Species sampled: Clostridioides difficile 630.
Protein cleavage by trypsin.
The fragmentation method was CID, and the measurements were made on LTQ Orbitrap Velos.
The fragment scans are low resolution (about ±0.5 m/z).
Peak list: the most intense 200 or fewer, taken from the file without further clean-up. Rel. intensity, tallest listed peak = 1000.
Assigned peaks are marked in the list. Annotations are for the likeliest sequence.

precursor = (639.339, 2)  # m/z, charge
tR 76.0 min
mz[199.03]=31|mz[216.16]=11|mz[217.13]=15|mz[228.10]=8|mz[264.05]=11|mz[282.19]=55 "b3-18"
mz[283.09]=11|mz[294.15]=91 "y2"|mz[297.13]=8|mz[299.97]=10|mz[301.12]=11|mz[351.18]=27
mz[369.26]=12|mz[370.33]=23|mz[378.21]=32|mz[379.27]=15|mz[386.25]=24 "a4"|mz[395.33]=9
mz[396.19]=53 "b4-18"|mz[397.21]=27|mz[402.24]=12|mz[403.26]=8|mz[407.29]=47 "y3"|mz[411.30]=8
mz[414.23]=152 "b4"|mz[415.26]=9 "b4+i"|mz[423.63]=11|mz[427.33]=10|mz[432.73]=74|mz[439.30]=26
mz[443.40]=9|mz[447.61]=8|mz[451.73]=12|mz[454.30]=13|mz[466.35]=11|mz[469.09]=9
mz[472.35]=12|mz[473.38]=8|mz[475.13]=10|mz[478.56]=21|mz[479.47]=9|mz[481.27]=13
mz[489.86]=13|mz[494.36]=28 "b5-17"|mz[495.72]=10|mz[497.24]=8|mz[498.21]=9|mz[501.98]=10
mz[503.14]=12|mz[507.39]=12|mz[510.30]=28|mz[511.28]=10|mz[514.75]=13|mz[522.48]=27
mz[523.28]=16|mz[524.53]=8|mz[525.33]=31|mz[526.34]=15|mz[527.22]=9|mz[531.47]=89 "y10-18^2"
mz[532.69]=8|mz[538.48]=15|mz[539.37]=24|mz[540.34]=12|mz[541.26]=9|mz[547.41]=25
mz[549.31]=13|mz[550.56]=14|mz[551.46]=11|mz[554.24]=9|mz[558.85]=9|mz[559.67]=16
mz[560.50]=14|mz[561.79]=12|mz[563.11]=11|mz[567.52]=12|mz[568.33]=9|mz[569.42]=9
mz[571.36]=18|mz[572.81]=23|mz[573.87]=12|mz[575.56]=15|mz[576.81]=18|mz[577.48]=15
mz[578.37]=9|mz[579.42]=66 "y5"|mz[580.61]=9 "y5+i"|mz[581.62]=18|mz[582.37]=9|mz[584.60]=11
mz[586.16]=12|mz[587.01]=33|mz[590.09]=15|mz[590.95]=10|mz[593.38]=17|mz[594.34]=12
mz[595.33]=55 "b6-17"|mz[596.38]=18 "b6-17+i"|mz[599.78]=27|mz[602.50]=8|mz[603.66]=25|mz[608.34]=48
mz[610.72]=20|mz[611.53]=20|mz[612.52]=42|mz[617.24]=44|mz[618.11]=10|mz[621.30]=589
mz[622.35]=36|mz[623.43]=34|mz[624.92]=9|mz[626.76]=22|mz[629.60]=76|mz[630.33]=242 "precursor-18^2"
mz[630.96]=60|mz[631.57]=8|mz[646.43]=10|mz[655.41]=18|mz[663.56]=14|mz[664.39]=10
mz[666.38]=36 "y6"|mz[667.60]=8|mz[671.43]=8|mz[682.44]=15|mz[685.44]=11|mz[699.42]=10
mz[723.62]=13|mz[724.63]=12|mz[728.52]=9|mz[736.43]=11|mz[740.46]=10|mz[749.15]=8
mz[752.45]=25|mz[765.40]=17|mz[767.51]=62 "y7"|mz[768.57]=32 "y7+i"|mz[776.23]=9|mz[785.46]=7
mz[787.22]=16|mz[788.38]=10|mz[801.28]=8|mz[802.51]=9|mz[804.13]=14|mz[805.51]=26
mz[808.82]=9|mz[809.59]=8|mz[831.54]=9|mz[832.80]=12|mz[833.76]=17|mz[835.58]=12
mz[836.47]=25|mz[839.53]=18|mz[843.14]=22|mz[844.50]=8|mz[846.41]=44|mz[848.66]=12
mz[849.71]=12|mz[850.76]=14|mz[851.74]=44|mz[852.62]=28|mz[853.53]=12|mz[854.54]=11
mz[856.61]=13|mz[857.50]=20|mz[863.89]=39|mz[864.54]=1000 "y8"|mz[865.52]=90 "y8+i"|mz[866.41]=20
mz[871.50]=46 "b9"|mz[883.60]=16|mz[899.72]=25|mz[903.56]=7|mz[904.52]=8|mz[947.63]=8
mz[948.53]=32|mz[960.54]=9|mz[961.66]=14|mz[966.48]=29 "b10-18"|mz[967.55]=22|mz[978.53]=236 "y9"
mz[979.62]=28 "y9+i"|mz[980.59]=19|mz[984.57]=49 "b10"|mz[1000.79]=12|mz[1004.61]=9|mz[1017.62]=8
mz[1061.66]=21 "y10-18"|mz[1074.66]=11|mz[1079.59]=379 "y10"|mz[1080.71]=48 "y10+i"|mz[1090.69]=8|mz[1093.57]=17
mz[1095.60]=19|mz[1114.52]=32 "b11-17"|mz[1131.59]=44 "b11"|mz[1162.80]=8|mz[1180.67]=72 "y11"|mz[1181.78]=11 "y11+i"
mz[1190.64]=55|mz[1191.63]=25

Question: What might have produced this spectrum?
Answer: PTTNPTSTAIFK (99%)

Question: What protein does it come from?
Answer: Aldehyde-alcohol dehydrogenase (adhE, Q18D77), residues 130 to 141 (not unique: other genes encoding it, 1).

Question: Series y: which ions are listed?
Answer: y2, y3, y5, y6, y7, y8, y9, y10 and y11.

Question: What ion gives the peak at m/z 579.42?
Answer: m/z: 579.42 | Ion: y5 | Description: the last 5 residues (TAIFK), charge 1+

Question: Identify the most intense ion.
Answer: m/z 864.54 is assigned as y8, that is, the last 8 residues (PTSTAIFK), charge 1+.